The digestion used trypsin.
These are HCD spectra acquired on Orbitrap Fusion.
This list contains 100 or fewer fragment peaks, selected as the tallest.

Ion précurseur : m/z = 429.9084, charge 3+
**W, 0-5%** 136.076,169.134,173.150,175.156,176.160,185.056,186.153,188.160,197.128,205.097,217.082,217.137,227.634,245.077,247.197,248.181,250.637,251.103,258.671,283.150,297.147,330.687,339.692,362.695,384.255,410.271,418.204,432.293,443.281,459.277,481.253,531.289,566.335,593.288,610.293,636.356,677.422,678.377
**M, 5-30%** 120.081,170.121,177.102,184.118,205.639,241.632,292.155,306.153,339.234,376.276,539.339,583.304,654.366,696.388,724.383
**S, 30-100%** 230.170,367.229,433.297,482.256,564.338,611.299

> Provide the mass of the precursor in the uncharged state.
It is 1286.703 Da, since (m/z − 1.00728) × 3 gives that value.

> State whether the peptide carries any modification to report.
Yes. Modification entry: a TMT 6/10/11-plex tag on the N-terminus and a TMT 6/10/11-plex tag on K7.

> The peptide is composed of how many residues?
Length: 7 residues.

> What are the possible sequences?
  [TMT6plex]-HDELMGK[TMT6plex]: 99%

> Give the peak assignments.
184.118 → b1++
217.082 → internal-DE-CO
230.170 → tag ion
241.632 → b2++
245.077 → internal-DE
297.147 → b3-H2O++
306.153 → b3++
339.234 → a1
362.695 → b4++
367.229 → b1
376.276 → y1
433.297 → y2
482.256 → b2
564.338 → y3
583.304 → a3
593.288 → b3-H2O
611.299 → b3
677.422 → y4
696.388 → a4
724.383 → b4

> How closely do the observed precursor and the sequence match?
The calculated m/z equals 429.9092; accordingly, the error equals -1.9 ppm.

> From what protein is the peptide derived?
Mitochondrial potassium channel ATP-binding subunit (Dmel\CG1824, Q9VYL5), residues 683 to 689 (shared; other genes: 1).

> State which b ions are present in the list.
b1, b2, b3 and b4.

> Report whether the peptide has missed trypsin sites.
Missed sites: 0.